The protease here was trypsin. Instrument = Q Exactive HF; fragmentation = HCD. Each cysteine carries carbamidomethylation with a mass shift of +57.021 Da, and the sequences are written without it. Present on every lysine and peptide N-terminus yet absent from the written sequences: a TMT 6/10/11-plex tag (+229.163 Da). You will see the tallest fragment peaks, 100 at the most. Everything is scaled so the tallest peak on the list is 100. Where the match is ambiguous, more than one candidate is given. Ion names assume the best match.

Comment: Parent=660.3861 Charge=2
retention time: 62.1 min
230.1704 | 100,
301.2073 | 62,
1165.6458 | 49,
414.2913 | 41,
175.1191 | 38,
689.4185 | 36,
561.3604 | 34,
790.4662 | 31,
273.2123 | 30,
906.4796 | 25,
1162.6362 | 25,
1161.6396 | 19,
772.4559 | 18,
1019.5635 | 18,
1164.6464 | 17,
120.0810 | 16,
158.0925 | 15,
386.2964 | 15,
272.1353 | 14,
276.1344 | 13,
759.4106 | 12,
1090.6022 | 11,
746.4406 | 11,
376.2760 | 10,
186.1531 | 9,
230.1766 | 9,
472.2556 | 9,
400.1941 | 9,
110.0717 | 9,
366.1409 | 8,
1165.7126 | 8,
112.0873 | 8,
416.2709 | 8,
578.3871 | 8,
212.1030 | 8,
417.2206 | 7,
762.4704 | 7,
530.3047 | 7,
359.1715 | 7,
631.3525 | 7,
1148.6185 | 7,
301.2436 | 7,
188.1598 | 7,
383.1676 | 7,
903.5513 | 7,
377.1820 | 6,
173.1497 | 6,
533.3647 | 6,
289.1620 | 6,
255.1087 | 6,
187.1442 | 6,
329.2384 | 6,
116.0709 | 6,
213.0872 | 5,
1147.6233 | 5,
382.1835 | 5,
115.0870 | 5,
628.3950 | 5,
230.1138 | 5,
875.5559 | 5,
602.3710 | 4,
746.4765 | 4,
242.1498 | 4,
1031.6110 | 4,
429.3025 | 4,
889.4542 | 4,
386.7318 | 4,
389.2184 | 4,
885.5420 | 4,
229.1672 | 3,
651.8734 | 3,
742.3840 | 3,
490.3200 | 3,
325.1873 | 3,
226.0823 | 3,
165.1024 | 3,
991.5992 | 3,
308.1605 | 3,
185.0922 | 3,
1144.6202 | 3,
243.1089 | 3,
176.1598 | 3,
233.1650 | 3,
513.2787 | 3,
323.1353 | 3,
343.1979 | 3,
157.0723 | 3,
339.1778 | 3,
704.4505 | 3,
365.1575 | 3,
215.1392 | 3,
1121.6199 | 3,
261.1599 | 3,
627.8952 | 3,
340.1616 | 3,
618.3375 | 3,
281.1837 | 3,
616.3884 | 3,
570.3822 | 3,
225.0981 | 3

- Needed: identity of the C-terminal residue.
  Arginine, written R.

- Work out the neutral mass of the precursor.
  Evaluating 2 × (m/z − 1.00728) gives 1318.758 Da.

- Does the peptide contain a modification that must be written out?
  No, none to report.

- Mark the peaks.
  y1 175.12 | y2 289.16 | y3 417.22 | y4 530.30 | y5 631.35 | y6 759.41 | y7 906.48 | y8 1019.56 | b1 301.21 | b2 414.29 | b3 561.36 | b4 689.42 | b5 790.47 | b6 903.55 | b7 1031.61 | y1-NH3 158.09 | y2-NH3 272.14 | y3-NH3 400.19 | y4-NH3 513.28 | y6-NH3 742.38 | y7-NH3 889.45 | b5-H2O 772.46 | b6-H2O 885.54 | a1 273.21 | a2 386.30 | a3 533.36 | a5 762.47 | a6 875.56 | precursor-NH3++ 651.87 | int TI-CO 187.14 | int QT-H2O 212.10 | int TI 215.14 | int QT 230.11 | int IF-CO 233.17 | int IQ 242.15 | int QN 243.11 | int IF 261.16 | int FQ 276.13 | int QTI-H2O 325.19 | int QTI 343.20 | int FQT-H2O 359.17 | int FQT 377.18 | int IFQ 389.22 | R-NH3 immonium 112.09 | F immonium 120.08 | intact tag 230.17

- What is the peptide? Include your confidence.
  1. AIFQTIQNR (confident)